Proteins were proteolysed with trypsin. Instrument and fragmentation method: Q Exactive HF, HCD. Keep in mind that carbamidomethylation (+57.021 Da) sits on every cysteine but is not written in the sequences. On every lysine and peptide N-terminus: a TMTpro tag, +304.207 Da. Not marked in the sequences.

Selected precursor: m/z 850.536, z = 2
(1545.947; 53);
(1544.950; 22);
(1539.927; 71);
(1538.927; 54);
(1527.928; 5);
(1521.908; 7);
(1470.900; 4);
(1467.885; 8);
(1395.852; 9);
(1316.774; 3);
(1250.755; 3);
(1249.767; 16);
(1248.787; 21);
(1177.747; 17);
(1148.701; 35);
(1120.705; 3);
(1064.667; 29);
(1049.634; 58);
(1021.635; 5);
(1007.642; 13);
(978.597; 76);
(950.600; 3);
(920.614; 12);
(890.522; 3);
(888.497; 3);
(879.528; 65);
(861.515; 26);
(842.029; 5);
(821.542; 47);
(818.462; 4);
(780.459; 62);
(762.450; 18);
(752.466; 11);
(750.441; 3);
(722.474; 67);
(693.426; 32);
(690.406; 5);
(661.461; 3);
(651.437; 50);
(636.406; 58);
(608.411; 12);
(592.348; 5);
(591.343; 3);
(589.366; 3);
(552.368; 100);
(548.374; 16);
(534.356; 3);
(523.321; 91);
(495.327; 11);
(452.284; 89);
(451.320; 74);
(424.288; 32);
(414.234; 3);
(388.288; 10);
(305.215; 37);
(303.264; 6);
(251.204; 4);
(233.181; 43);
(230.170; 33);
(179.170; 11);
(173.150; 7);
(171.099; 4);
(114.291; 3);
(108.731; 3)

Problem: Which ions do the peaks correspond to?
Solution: 451.320 [y1 +K]; 552.368 [y2 +T]; 651.437 [y3 +V]; 722.474 [y4 +A]; 821.542 [y5 +V]; 920.614 [y6 +V]; 1007.642 [y7 +S]; 1064.667 [y8 +G]; 1177.747 [y9 +L]; 1248.787 [y10 +A]; 452.284 [b1 +F]; 523.321 [b2 +A]; 636.406 [b3 +L]; 693.426 [b4 +G]; 780.459 [b5 +S]; 879.528 [b6 +V]; 978.597 [b7 +V]; 1049.634 [b8 +A]; 1148.701 [b9 +V]; 534.356 [y2-H2O]; 762.450 [b5-H2O]; 861.515 [b6-H2O]; 424.288 [a1]; 495.327 [a2]; 608.411 [a3]; 752.466 [a5]; 950.600 [a7]; 1021.635 [a8]; 1120.705 [a9]; 842.029 [precursor-NH3^2]; 305.215 [intact tag]

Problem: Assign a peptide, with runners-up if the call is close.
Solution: FALGSVVAVTK
How sure: 0.99
Other contenders: none found

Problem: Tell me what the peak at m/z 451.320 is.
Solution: m/z 451.320 represents y1, namely the last residue (K), charge 1+.

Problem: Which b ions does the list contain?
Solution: b1, b2, b3, b4, b5, b6, b7, b8 and b9.